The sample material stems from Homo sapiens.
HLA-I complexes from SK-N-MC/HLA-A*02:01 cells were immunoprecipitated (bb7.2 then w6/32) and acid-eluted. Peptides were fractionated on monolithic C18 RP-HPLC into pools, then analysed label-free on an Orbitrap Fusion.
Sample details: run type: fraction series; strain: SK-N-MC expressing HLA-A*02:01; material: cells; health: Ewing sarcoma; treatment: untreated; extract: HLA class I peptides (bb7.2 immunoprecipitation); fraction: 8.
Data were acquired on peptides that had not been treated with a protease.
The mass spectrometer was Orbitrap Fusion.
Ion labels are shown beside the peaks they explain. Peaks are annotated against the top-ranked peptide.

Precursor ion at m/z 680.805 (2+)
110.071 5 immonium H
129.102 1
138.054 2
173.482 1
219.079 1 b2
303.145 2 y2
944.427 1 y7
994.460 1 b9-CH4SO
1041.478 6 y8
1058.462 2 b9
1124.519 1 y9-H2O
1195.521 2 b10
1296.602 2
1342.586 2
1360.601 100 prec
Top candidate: AM(+15.99)TPHDFIEHF 99%
PTMs: oxidation on M2
Molecular formula: C62H85N15O18S
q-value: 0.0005
Species: Homo sapiens